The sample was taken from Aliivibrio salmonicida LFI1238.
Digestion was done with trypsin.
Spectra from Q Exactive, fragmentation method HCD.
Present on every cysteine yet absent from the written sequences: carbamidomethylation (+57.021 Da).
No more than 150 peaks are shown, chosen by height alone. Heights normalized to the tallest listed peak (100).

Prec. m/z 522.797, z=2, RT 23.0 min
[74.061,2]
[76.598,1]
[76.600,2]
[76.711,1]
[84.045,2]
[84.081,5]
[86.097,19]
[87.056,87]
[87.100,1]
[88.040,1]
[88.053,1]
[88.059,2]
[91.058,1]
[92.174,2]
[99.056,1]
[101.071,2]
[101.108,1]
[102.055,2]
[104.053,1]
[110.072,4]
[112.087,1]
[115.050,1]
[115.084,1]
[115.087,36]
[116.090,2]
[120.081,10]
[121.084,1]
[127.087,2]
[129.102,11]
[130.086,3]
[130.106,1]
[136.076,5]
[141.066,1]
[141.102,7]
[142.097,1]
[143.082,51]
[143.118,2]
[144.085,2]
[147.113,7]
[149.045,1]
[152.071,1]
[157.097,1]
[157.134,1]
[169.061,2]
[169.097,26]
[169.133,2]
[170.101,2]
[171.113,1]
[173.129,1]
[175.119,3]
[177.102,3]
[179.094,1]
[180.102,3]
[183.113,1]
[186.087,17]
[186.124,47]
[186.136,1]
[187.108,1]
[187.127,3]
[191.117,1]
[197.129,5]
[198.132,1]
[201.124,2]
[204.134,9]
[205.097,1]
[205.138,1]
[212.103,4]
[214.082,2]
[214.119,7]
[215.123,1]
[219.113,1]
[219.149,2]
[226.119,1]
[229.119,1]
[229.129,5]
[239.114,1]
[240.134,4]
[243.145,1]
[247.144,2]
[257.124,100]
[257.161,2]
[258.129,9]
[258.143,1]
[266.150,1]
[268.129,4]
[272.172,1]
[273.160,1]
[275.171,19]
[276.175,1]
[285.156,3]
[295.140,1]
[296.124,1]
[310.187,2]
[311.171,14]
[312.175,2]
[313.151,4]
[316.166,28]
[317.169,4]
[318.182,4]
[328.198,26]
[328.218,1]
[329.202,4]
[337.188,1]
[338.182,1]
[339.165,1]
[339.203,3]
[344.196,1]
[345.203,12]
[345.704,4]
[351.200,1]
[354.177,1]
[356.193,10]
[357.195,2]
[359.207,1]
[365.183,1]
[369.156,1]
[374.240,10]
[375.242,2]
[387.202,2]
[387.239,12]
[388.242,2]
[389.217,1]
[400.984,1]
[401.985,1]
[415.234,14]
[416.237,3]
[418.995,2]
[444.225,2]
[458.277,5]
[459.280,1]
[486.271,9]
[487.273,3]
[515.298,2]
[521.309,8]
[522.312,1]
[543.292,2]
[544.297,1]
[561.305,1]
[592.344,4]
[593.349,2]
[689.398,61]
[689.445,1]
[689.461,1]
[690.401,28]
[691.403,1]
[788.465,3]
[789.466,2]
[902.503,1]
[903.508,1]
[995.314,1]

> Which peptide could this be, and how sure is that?
AANVPAFVAGK
Conf.: 99%

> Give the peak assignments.
84.081: K-NH3 immonium | 87.056: N immonium | 101.108: K immonium | 115.087: a2 | 116.090: a2 isotope | 120.081: F immonium | 121.084: F immonium isotope | 129.102: y1-H2O | 130.086: y1-NH3 | 130.106: y1-H2O isotope | 141.102: internal PA-CO | 143.082: b2 | 143.118: internal VA-CO | 144.085: b2 isotope | 147.113: y1 | 169.097: internal PA | 169.133: internal VP-CO | 170.101: internal PA isotope | 171.113: internal VA | 186.087: internal AN | 186.124: y2-H2O | 187.108: y2-NH3 | 187.127: y2-H2O isotope | 191.117: internal AF-CO | 197.129: internal VP | 198.132: internal VP isotope | 204.134: y2 | 205.138: y2 isotope | 214.119: internal NV | 215.123: internal NV isotope | 219.113: internal AF | 219.149: internal FV-CO | 229.129: a3 | 239.114: b3-H2O | 247.144: internal FV | 257.124: b3 | 257.161: y3-H2O | 258.129: b3 isotope | 258.143: y3-NH3 | 275.171: y3 | 276.175: y3 isotope | 285.156: internal ANV | 311.171: internal NVP | 312.175: internal NVP isotope | 316.166: internal PAF | 317.169: internal PAF isotope | 318.182: internal AFV | 328.198: a4 | 329.202: a4 isotope | 338.182: b4-H2O | 339.165: b4-NH3 | 345.203: y7^2+ | 345.704: y7^2+ isotope | 356.193: b4 | 357.195: b4 isotope | 374.240: y4 | 375.242: y4 isotope | 389.217: internal AFVA | 415.234: internal VPAF | 416.237: internal VPAF isotope | 486.271: internal PAFVA | 487.273: internal PAFVA isotope | 543.292: internal PAFVAG | 544.297: internal PAFVAG isotope | 592.344: y6 | 593.349: y6 isotope | 689.398: y7 | 690.401: y7 isotope | 691.403: y7 2nd isotope | 788.465: y8 | 789.466: y8 isotope | 902.503: y9 | 903.508: y9 isotope